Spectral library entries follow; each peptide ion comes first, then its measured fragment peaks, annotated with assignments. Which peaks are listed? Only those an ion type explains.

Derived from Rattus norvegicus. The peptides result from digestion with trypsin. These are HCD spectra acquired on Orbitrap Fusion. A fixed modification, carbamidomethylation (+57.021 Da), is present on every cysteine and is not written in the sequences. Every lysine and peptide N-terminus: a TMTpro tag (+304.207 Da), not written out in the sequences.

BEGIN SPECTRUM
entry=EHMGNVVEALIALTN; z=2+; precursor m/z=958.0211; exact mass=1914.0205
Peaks
157.134, 4 = int AL-CO
185.128, 6 = int AL
187.144, 5 = int LT-CO
199.144, 2 = int VV
201.087, 3 = int EA
215.139, 6 = int LT
216.098, 3 = y2-H2O
217.082, 5 = y2-NH3
229.118, 2 = int VE
234.108, 10 = y2
271.140, 2 = int GNV
286.175, 3 = int ALT
298.212, 3 = int ALI
300.155, 8 = int VEA
303.112, 3 = int MGN
329.181, 3 = y3-H2O
434.257, 10 = b1
527.277, 3 = b7-H2O++
527.767, 3 = b7-NH3++
536.282, 52 = b7++
543.321, 3 = a2
571.316, 26 = b2
591.798, 4 = b8-H2O++
592.290, 5 = b8-NH3++
600.803, 100 = b8++
627.317, 4 = b9-H2O++
627.809, 5 = b9-NH3++
636.322, 99 = b9++
674.361, 2 = a3
692.864, 5 = b10++
702.356, 9 = b3
759.378, 5 = b4
873.421, 12 = b5
944.494, 3 = a6
972.489, 11 = b6
1071.558, 4 = b7
1200.601, 3 = b8
1271.638, 3 = b9
END SPECTRUM
ID confidence: 0.99

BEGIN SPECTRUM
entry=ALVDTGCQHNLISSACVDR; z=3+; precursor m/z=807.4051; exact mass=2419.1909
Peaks
158.092, 11 = y1-NH3
175.119, 100 = y1
252.109, 22 = int HN
273.119, 8 = y2-NH3
289.097, 6 = int CQ
290.146, 6 = y2
305.214, 11 = cleaved tag
348.256, 14 = a1
365.193, 6 = int HNL
375.133, 5 = int CVD
376.251, 53 = b1
389.214, 7 = y3
406.139, 5 = int SSAC
461.340, 6 = a2
489.335, 66 = b2
532.219, 9 = y4-NH3
549.245, 9 = y4
560.409, 6 = a3
588.404, 49 = b3
620.282, 12 = y5
643.827, 5 = b9++
700.849, 20 = b10++
703.431, 95 = b4
707.314, 25 = y6
776.334, 6 = y7-H2O
794.346, 83 = y7
804.479, 15 = b5
843.490, 7 = b6-H2O
861.500, 28 = b6
907.430, 59 = y8
1020.514, 41 = y9
1117.532, 12 = y10-NH3
1134.556, 53 = y10
1149.588, 24 = b8
1271.613, 18 = y11
END SPECTRUM
ID confidence: 0.99

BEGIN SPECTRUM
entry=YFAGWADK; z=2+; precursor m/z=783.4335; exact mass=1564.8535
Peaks
120.081, 8 = immonium F
136.076, 16 = immonium Y
159.092, 9 = immonium W
244.108, 3 = int GW
305.214, 53 = cleaved tag
315.145, 3 = int AGW
440.283, 35 = a1
451.320, 100 = y1
468.277, 73 = b1
566.347, 21 = y2
587.351, 14 = a2
615.345, 41 = b2
637.383, 17 = y3
658.388, 9 = a3
686.383, 24 = b3
743.404, 29 = b4
823.463, 4 = y4
880.485, 13 = y5
901.489, 20 = a5
929.482, 12 = b5
951.522, 11 = y6
1000.519, 8 = b6
1098.586, 7 = y7
1115.546, 8 = b7
END SPECTRUM
ID confidence: 0.99

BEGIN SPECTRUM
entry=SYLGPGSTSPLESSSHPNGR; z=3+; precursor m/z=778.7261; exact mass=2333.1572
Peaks
155.081, 19 = int GP
175.119, 7 = y1
183.149, 24 = int PL-CO
211.144, 17 = int PL
212.103, 13 = int PN
224.103, 14 = int PGS-H2O
232.140, 5 = y2
242.113, 6 = int PGS
305.214, 8 = cleaved tag
340.187, 9 = int PLE
346.183, 4 = y3
364.251, 4 = a1
392.246, 25 = b1
409.183, 4 = int SSHP
421.199, 4 = y8++
426.209, 10 = y4-NH3
427.219, 5 = int SPLE
443.236, 70 = y4
527.315, 10 = a2
537.300, 10 = b2-H2O
555.310, 49 = b2
580.295, 12 = y5
590.789, 7 = y11++
640.400, 11 = a3
667.327, 15 = y6
668.394, 64 = b3
707.405, 4 = b4-H2O
725.415, 100 = b4
754.359, 15 = y7
841.391, 39 = y8
879.489, 15 = b6
948.510, 5 = b7-H2O
952.423, 6 = y9-H2O
966.522, 8 = b7
970.434, 30 = y9
1083.518, 12 = y10
1136.592, 6 = b9-H2O
1154.600, 6 = b9
1163.545, 4 = y11-NH3
1180.570, 49 = y11
1267.602, 8 = y12
END SPECTRUM
ID confidence: 0.99

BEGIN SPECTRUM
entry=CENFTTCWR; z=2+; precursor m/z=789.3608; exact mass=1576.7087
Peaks
120.081, 34 = immonium F
158.092, 31 = y1-NH3
159.092, 72 = immonium W
175.119, 100 = y1
305.214, 62 = cleaved tag
344.172, 40 = y2-NH3
361.198, 42 = y2
437.249, 12 = a1
465.245, 46 = b1
504.202, 21 = y3-NH3
521.230, 27 = y3
566.292, 19 = a2
594.287, 24 = b2
622.277, 18 = y4
708.331, 57 = b3
723.322, 13 = y5
827.402, 19 = a4
855.398, 31 = b4
870.394, 35 = y6
938.437, 12 = b5-H2O
956.445, 13 = b5
967.407, 26 = y7-NH3
984.435, 56 = y7
1039.481, 15 = b6-H2O
1113.475, 15 = y8
END SPECTRUM
ID confidence: 0.99